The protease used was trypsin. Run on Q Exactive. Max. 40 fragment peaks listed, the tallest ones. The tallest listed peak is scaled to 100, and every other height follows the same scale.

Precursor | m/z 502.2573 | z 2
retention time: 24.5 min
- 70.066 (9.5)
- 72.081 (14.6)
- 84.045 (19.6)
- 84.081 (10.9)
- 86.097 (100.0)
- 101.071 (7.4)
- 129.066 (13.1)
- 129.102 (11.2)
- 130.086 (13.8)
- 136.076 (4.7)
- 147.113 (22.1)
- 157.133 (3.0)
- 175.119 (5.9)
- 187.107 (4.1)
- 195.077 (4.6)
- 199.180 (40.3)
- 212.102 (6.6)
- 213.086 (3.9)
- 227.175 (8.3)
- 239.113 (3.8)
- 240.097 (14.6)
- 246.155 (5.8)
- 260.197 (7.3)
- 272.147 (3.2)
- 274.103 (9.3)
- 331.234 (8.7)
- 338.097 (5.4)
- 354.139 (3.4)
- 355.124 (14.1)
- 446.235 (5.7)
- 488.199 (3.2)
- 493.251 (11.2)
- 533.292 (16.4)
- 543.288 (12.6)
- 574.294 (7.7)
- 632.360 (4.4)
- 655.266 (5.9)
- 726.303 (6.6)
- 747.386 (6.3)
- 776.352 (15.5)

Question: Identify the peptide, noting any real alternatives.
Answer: QQDVSDAIK
Certainty: firm, 99%

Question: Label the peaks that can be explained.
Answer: 86.097 = immonium L/I; 147.113 = y_1+; 84.045 = immonium Q-NH3; 533.292 = y_5+; 72.081 = immonium V; 240.097 = b_2-NH3+; 355.124 = b_3-NH3+; 130.086 = y_1-NH3+; 493.251 = parent-H2O++; 129.102 = y_1-H2O+; 84.081 = immonium K-NH3; 274.103 = internal SDA; 331.234 = y_3+; 101.071 = a_1+; 260.197 = y_2+; 726.303 = b_7-H2O+; 747.386 = y_7+; 655.266 = b_6-H2O+; 632.360 = y_6+; 187.107 = internal VS; 239.113 = b_2-H2O+; 354.139 = b_3-H2O+

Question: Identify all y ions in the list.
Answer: y1, y2, y3, y5, y6 and y7.

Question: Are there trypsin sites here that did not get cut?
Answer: No.